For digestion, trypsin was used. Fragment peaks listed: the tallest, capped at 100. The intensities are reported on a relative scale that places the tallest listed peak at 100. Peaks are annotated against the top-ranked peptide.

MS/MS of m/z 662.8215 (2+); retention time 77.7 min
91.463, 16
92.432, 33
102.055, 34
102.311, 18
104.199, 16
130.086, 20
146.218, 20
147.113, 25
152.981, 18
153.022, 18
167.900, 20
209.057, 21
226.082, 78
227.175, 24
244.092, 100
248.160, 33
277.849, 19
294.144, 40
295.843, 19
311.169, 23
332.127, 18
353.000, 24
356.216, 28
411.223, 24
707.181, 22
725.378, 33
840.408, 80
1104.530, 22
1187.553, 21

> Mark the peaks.
* 147.113 = y1 +K
* 248.160 = y2 +T
* 411.223 = y3 +Y
* 725.378 = y6 +SNL
* 840.408 = y7 +D
* 244.092 = b2 +EN
* 130.086 = y1-NH3
* 226.082 = b2-H2O
* 102.055 = a1

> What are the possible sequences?
ENLQDSNLYTK (secure)

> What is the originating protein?
DUF262 domain-containing protein (RGC53_01560, A0AAW8XGM8, Helicobacter pylori), residues 420 to 430 (shared; other genes: 5).

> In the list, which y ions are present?
y1, y2, y3, y6 and y7.

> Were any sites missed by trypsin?
Count: 0.